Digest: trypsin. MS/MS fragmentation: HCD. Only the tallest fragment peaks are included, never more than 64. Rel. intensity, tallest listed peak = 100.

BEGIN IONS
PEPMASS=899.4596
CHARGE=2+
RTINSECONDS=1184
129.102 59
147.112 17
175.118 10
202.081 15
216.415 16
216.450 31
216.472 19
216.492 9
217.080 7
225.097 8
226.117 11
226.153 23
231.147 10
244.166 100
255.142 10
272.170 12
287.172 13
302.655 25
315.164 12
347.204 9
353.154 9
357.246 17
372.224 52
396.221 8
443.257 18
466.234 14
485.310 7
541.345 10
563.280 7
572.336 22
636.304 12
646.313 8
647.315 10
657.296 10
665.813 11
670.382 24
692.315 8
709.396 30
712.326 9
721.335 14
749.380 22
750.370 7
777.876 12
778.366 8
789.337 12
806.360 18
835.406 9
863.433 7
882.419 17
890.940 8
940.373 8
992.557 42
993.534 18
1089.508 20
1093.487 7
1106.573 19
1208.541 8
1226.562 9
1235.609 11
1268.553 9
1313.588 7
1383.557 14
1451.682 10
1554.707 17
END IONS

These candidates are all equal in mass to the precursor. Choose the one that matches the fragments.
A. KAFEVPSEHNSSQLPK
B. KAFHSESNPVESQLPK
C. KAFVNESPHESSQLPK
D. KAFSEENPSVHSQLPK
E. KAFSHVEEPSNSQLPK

D; KAFSEENPSVHSQLPK. b and y ions matched to peaks: 11 for A, 11 for B, 11 for C, 18 for D and 11 for E.

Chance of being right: 0.99
Matched peaks: {"y1-H2O": 129.102, "y1": 147.112, "y2-H2O": 226.153, "y2": 244.166, "b3": 347.204, "internal HSQ": 353.154, "y3": 357.246, "internal HSQL": 466.234, "y4": 485.310, "b5": 563.280, "y5": 572.336, "internal PSVHSQ": 636.304, "b12++": 657.296, "b6": 692.315, "y6": 709.396, "b13-H2O++": 712.326, "b13++": 721.335, "b14++": 777.876, "a7": 778.366, "b7-NH3": 789.337, "b7": 806.360, "y15++": 835.406, "p-NH3++": 890.940, "y9": 992.557, "b10": 1089.508, "y10": 1106.573, "b11-H2O": 1208.541, "b11": 1226.562, "y11": 1235.609, "b12": 1313.588, "y13": 1451.682}